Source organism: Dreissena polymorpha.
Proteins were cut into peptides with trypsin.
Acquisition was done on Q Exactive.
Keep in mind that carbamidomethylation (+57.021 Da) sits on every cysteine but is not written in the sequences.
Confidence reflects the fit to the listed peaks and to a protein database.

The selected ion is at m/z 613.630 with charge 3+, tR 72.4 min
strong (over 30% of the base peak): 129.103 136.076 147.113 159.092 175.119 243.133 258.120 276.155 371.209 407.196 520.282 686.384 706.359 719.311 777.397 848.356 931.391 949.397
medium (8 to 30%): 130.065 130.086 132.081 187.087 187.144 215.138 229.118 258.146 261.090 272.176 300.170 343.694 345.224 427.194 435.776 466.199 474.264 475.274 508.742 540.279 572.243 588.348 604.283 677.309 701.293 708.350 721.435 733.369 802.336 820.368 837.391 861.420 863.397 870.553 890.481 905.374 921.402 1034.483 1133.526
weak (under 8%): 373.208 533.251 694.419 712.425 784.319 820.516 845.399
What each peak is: 147.113: y1; 276.155: y2; 407.196: y3; 520.282: y4; 706.359: y5; 777.397: y6; 890.481: y7; 533.251: b4; 604.283: b5; 719.311: b6; 848.356: b7; 949.397: b8; 1133.526: b10; 129.103: y1-18; 130.086: y1-17; 258.146: y2-18; 837.391: y14-18(2+); 258.120: b4-18(2+); 701.293: b6-18; 931.391: b8-18; 466.199: b8-18(2+); 921.402: a8; 187.144: TI-28 internal; 215.138: TI internal; 261.090: ME internal; 272.176: WI-28 internal; 300.170: WI internal; 371.209: IAW internal; 159.092: imm. W
Ranking:
- FNRDADETIAWIMEK - 99%
Mods: none
Intensity explained: 65%
Bond coverage: 11 of 14
Protein match: Uncharacterized protein (DPMN_194383, A0A9D3Y057)
Residues: 143-157
Residues the ladder does not order: F1-D4